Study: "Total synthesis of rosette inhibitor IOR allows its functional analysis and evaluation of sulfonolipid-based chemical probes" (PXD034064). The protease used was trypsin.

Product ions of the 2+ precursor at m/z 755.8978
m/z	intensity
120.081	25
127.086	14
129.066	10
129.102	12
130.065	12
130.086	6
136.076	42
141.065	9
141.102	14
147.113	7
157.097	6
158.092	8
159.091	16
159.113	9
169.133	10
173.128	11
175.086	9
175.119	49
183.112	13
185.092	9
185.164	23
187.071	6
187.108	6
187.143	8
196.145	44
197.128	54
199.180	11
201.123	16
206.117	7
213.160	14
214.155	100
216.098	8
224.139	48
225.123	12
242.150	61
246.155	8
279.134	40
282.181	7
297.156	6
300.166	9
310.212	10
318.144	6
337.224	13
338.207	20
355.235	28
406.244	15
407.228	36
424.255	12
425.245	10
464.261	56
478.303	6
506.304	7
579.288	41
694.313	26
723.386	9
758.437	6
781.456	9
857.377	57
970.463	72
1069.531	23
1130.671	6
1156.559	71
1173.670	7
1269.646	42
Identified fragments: 120.081 imm F; 136.076 imm Y; 158.092 y1-NH3; 159.113 internal-SV-CO; 173.128 internal-IS-CO; 175.119 y1; 183.112 internal-IS-H2O; 185.164 internal-VL-CO; 187.108 internal-SV; 201.123 internal-IS; 213.160 internal-VL; 214.155 a2; 224.139 b2-H2O; 225.123 b2-NH3; 242.150 b2; 246.155 y2; 300.166 y3-NH3; 337.224 b3-H2O; 338.207 b3-NH3; 355.235 b3; 424.255 b4-H2O; 464.261 y4; 579.288 y5; 694.313 y6; 857.377 y7; 970.463 y8; 1069.531 y9; 1156.559 y10; 1269.646 y11
Assignment: QLISVLYDDFAAR (confident)
Monoisotopic mass: 1509.7827 Da; Share of listed intensity explained: 67%; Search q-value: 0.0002; Protein match: NAD+ dependent glutamate dehydrogenase (PTSG_03508, F2U5T7); Measured neutral mass: 1509.781 Da; Residues the ladder does not order: Q1-L2, F10-A11